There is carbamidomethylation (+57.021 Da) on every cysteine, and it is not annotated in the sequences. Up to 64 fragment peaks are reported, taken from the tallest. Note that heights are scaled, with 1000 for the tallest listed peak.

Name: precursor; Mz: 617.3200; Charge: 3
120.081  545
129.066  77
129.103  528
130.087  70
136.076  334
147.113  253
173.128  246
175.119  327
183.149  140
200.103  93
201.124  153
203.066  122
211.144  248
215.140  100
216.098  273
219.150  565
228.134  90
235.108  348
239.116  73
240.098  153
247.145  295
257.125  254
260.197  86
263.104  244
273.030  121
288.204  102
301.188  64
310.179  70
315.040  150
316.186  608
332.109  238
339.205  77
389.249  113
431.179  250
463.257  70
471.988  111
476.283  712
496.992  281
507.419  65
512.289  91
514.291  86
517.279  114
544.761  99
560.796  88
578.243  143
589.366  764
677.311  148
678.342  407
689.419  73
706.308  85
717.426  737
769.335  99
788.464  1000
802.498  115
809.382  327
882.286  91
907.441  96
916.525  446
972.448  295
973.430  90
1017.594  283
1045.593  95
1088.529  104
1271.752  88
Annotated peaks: 120.081: immonium F; 173.128: internal LS-CO; 175.119: y1; 200.103: internal QA; 201.124: internal LS; 203.066: internal SD; 215.140: internal TI; 219.150: a2; 228.134: internal VQ; 235.108: internal FS; 247.145: b2; 257.125: internal QQ; 288.204: y2; 332.109: internal SDE; 389.249: y3; 431.179: internal SDEV; 476.283: y4; 578.243: b5; 589.366: y5; 677.311: b6; 717.426: y6; 788.464: y7; 916.525: y8
Assignment: VFSDEVQQQAQLSTIR picked at isotope +1
Confidence in the match: fairly high
Formula: C79H129N23O28
Calculated monoisotopic mass: 1847.9377 Da
Bonds covered: 11 of 15
From protein: Eukaryotic translation initiation factor 3 subunit L (EIF3L, Q9Y262)
Protein positions: 446-461
Taxon: Homo sapiens
Order taken from the database: V1-F2, S3-E5

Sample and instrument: Source species: Homo sapiens. enzyme=trypsin. The peptide ions were fragmented by HCD.